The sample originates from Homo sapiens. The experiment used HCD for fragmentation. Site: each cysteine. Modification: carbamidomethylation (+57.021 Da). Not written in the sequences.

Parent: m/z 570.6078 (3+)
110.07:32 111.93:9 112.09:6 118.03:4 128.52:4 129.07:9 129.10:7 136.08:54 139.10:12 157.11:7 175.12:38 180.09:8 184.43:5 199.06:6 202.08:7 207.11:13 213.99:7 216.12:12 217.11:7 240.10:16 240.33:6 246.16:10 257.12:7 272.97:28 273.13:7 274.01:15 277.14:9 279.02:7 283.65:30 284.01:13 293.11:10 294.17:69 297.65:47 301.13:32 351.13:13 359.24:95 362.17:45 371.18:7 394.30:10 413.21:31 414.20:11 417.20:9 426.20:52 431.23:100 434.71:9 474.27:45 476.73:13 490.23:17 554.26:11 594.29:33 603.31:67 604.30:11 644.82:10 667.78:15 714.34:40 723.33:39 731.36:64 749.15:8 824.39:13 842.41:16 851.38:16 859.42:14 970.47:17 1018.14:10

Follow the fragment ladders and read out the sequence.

At charge 3+, a precursor m/z of 570.6078 gives a neutral mass of 1708.802 Da.

The y ions, taken from the C-terminus, build up from water plus a proton (19.018):
y1 175.12: +156.10 = R
y2 246.16: +71.04 = A
y3 359.24: +113.08 = L/I
y4 474.27: +115.03 = D
y5 603.31: +129.04 = E
y6 731.36: +128.05 = Q
y7 859.42: +128.06 = Q
Intact peptide (MH+) less the final y ion: 850.39 = a gap, not read here

b series (read from the N-terminus; start 1.007, a proton):
b2 294.17: +293.16 = a gap, perhaps H + R
b3 431.23: +137.06 = H
b4 594.29: +163.06 = Y
b5 723.33: +129.04 = E
b6 851.38: +128.05 = Q

Putting the steps together: <gap 293.16>HYEQQQEDLAR. This is not a full sequence. L is written for L/I.

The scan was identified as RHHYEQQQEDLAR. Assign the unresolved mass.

293.16: RH, 293.160 by calculation
The whole peptide comes to 1708.803 Da, against 1708.802 measured.

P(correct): 0.99
Assignments:
175.12: y1+ +R
246.16: y2+ +A
359.24: y3+ +L
474.27: y4+ +D
603.31: y5+ +E
731.36: y6+ +Q
859.42: y7+ +Q
294.17: b2+ +RH
431.23: b3+ +H
216.12: b3++
594.29: b4+ +Y
297.65: b4++
723.33: b5+ +E
362.17: b5++
851.38: b6+ +Q
426.20: b6++
490.23: b7++ +Q
554.26: b8++ +Q
157.11: y1-H2O+
714.34: y6-NH3+
842.41: y7-NH3+
277.14: b2-NH3+
413.21: b3-H2O+
414.20: b3-NH3+
207.11: b3-H2O++
417.20: b6-H2O++
667.78: b10-NH3++
257.12: internal QQ
273.13: internal HY-CO
293.11: internal YE
301.13: internal HY
110.07: Imm-H
112.09: Imm-R-NH3
136.08: Imm-Y